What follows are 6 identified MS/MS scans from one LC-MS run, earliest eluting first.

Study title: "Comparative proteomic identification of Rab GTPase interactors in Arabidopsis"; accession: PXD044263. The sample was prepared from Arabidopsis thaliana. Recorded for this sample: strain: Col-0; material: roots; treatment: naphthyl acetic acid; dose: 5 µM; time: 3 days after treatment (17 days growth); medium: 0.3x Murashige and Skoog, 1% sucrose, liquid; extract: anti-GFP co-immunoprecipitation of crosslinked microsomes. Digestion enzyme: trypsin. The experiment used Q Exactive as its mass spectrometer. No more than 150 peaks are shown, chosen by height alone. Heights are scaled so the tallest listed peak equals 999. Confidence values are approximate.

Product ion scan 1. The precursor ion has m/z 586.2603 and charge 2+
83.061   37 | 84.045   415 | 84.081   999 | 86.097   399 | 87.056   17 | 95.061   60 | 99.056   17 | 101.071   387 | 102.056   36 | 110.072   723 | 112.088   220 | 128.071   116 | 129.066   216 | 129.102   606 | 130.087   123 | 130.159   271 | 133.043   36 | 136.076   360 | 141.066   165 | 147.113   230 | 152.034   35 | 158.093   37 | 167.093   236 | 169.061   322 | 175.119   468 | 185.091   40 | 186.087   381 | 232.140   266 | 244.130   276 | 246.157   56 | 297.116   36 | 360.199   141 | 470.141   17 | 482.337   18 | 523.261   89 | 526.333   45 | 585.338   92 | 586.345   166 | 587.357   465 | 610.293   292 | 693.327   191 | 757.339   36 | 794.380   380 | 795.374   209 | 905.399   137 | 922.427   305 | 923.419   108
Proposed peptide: GQQTM(ox)SYQGR, 99%
Measured neutral mass: 1170.506 Da
Ion assignments: 84.045 is Imm-Q-NH3, 101.071 is Imm-Q, 112.088 is Imm-R-NH3, 136.076 is Imm-Y, 158.093 is a2, 169.061 is b2-NH3, 175.119 is y1, 186.087 is b2, 232.140 is y2, 297.116 is b3-NH3, 360.199 is y3, 523.261 is y4, 610.293 is y5, 693.327 is y6-CH4SO, 794.380 is y7-CH4SO

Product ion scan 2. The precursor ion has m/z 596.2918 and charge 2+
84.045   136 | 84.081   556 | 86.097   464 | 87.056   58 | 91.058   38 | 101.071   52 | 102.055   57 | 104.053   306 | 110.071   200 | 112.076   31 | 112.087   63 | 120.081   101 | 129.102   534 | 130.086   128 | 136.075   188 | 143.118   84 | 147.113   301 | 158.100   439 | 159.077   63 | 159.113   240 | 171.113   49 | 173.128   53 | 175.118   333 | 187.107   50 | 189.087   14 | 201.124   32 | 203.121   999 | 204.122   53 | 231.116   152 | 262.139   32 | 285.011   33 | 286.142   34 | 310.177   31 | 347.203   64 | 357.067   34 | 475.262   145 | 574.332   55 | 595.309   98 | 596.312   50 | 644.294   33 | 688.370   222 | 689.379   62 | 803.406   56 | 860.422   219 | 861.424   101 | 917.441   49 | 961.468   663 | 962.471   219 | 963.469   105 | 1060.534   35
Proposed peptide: MVTGDNVQTAR, 99%
Measured neutral mass: 1190.569 Da
Ion assignments: 84.045 is Imm-Q-NH3, 87.056 is Imm-N, 101.071 is Imm-Q, 104.053 is Imm-M, 112.087 is Imm-R-NH3, 159.077 is internal TG, 173.128 is internal VT-CO, 175.118 is y1, 201.124 is internal VT, 203.121 is a2, 204.122 is a2 isotope, 231.116 is b2, 347.203 is y3, 475.262 is y4, 574.332 is y5, 688.370 is y6, 689.379 is y6 isotope, 803.406 is y7, 860.422 is y8, 861.424 is y8 isotope, 961.468 is y9, 962.471 is y9 isotope, 963.469 is y9 2nd isotope, 1060.534 is y10

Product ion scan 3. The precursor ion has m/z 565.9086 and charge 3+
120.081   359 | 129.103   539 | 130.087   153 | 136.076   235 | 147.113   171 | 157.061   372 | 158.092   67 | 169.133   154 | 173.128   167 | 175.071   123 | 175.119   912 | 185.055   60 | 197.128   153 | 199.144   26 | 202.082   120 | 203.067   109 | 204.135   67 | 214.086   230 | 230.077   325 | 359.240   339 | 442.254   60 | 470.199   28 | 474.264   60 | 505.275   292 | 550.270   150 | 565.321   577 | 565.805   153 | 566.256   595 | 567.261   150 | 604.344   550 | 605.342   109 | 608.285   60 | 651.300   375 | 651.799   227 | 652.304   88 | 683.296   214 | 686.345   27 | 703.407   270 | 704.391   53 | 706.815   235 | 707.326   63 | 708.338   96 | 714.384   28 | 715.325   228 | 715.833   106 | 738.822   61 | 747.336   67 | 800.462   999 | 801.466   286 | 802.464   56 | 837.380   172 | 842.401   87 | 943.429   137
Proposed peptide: SDQSDRPC(cam)M(ox)EDALR, 90%
Measured neutral mass: 1694.704 Da
Ion assignments: 158.092 is y1-NH3, 175.071 is a2, 175.119 is y1, 185.055 is b2-H2O, 203.067 is b2, 359.240 is y3, 474.264 is y4, 651.300 is y11-CH4SO 2+, 651.799 is y11-CH4SO 2+ isotope, 652.304 is y11-CH4SO 2+ 2nd isotope, 683.296 is y11 2+, 686.345 is y6-CH4SO, 715.325 is y12-CH4SO 2+, 715.833 is y12-CH4SO 2+ isotope, 738.822 is y12-NH3 2+, 747.336 is y12 2+, 943.429 is y8-CH4SO

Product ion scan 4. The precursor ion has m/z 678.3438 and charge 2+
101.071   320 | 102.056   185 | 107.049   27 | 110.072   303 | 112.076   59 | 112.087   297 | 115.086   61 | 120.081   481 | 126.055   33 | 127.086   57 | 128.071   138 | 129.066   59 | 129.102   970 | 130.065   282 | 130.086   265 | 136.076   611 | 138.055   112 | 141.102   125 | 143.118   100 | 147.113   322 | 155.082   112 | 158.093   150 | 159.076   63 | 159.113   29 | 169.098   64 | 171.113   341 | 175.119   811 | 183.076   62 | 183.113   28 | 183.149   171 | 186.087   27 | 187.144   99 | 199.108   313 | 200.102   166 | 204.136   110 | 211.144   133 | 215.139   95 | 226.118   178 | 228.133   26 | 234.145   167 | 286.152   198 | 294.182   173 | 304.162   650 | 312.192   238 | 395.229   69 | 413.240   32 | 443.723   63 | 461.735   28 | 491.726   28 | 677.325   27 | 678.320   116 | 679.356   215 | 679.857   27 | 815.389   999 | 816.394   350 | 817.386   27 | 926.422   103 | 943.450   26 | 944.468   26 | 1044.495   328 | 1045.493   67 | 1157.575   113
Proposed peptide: TPLTQPGLEDER, 99%
Measured neutral mass: 1354.673 Da
Ion assignments: 101.071 is Imm-Q, 102.056 is Imm-E, 112.087 is Imm-R-NH3, 127.086 is internal PG-CO, 155.082 is internal PG, 158.093 is y1-NH3, 171.113 is a2, 175.119 is y1, 183.149 is internal PL-CO, 187.144 is internal LT-CO, 199.108 is b2, 211.144 is internal PL, 215.139 is internal LT, 226.118 is internal QP, 286.152 is y2-H2O, 294.182 is b3-H2O, 304.162 is y2, 312.192 is b3, 395.229 is b4-H2O, 413.240 is b4, 815.389 is y7, 816.394 is y7 isotope, 926.422 is y8-NH3, 943.450 is y8, 1044.495 is y9, 1045.493 is y9 isotope, 1157.575 is y10

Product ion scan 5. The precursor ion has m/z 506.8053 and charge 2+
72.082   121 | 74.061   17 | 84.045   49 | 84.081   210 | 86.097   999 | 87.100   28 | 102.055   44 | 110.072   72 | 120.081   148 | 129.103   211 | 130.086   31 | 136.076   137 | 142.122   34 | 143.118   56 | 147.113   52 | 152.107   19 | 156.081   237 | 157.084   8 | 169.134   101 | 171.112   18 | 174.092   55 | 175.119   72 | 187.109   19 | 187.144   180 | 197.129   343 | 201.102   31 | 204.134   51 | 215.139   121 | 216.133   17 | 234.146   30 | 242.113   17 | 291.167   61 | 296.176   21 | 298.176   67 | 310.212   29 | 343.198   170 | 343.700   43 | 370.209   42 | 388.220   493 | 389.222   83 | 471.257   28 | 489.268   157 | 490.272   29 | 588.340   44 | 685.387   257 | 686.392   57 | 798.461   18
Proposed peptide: LTLPVTPGSK, 99%
Measured neutral mass: 1011.596 Da
Ion assignments: 72.082 is Imm-V, 74.061 is Imm-T, 84.081 is Imm-K-NH3, 86.097 is Imm-L/I, 87.100 is Imm-L/I isotope, 129.103 is y1-H2O, 130.086 is y1-NH3, 147.113 is y1, 187.144 is a2, 197.129 is b2-H2O, 215.139 is b2, 216.133 is y2-H2O, 234.146 is y2, 242.113 is internal PGS, 291.167 is y3, 298.176 is internal PVT, 310.212 is b3-H2O, 343.198 is y7 2+, 343.700 is y7 2+ isotope, 370.209 is y4-H2O, 388.220 is y4, 389.222 is y4 isotope, 471.257 is y5-H2O, 489.268 is y5, 490.272 is y5 isotope, 588.340 is y6, 685.387 is y7, 686.392 is y7 isotope

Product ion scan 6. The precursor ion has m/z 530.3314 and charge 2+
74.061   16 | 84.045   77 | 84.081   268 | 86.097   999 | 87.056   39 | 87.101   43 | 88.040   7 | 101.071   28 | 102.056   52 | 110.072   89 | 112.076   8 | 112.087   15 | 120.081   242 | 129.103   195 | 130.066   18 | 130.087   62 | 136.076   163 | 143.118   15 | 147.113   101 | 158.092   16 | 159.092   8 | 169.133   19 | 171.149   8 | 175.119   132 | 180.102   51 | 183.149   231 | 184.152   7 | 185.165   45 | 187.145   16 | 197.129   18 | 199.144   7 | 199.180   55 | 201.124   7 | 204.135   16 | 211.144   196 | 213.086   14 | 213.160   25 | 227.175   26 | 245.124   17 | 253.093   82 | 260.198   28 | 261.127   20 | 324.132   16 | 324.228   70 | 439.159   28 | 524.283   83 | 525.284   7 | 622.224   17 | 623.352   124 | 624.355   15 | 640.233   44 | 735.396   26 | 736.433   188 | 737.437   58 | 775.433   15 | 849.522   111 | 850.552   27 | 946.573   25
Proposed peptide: LPLLVYVSR, 99%
Measured neutral mass: 1058.648 Da
Ion assignments: 86.097 is Imm-L/I, 87.101 is Imm-L/I isotope, 112.087 is Imm-R-NH3, 136.076 is Imm-Y, 158.092 is y1-NH3, 175.119 is y1, 183.149 is a2, 184.152 is a2 isotope, 185.165 is internal LV-CO, 199.180 is internal LL-CO, 211.144 is b2, 213.160 is internal LV, 227.175 is internal LL, 245.124 is y2-NH3, 324.228 is b3, 524.283 is y4, 525.284 is y4 isotope, 623.352 is y5, 624.355 is y5 isotope, 736.433 is y6, 737.437 is y6 isotope, 849.522 is y7, 946.573 is y8
Probable second peptide in the scan: DHADSNIVIM(ox)LIGNKTDLK, 4+, precursor 529.03. Ions: 147.113 is y1, 253.093 is b2, 260.198 is y2, 324.132 is b3, 439.159 is b4, 640.233 is b6, 775.433 is y7